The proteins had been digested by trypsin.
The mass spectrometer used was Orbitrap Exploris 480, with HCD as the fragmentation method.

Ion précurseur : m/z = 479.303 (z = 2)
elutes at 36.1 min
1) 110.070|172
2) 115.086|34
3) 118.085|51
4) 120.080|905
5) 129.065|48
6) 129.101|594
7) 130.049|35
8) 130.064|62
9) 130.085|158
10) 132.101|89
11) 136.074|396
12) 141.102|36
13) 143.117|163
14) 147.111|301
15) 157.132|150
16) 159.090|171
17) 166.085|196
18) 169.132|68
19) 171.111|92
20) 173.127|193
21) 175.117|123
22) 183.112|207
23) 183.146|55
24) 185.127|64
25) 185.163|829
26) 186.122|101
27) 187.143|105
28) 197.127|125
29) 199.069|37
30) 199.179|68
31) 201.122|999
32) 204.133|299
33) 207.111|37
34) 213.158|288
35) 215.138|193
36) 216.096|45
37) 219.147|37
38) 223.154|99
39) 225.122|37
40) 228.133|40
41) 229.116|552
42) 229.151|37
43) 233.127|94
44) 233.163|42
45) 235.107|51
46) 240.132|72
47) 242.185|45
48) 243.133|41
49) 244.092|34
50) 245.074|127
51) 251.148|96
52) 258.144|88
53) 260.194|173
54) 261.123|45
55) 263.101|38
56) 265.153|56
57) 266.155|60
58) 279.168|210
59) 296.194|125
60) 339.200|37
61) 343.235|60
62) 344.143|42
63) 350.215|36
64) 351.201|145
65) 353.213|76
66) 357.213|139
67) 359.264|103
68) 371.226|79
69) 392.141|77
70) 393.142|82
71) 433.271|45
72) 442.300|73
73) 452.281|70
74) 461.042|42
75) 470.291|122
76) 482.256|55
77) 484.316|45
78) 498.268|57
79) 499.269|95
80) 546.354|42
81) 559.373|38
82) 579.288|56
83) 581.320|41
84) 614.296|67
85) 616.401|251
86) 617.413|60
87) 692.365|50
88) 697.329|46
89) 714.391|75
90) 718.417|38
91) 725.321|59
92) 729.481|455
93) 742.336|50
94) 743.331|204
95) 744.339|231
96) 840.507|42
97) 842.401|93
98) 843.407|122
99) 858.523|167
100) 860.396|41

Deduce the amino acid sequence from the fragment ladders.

Precursor: m/z 479.303; charge: 2+; neutral mass: 956.591 Da.

y series, reading in from the C-terminus, initial value water plus a proton (19.018):
y1 147.111: +128.093 = K
y2 260.194: +113.083 = L/I
y3 359.264: +99.070 = V
y5 559.373: +200.109 = a gap that could be L/I + S, or T + V
y6 616.401: +57.028 = G
y7 729.481: +113.080 = L/I
y8 858.523: +129.042 = E
Delta (MH+ - last y): 99.08 = V

From these steps alone: VELG{200.109}VLK. L is written for L/I.

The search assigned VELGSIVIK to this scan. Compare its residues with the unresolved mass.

200.109 Da is SI, whose residues add up to 200.116.
Calculated mass 956.591 Da; observed 956.591 Da.

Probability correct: 99%
Annotation: 129.101 is y1-H2O+ | 130.085 is y1-NH3+ | 147.111 is y1+ | 201.122 is a2+ | 229.116 is b2+ | 240.132 is LGS-H2O internal | 242.185 is y2-H2O+ | 258.144 is LGS internal | 260.194 is y2+ | 357.213 is GSIV internal | 359.264 is y3+ | 371.226 is LGSI internal | 470.291 is precursor-H2O++ | 559.373 is y5+ | 581.320 is b6-H2O+ | 616.401 is y6+ | 729.481 is y7+ | 840.507 is y8-H2O+ | 858.523 is y8+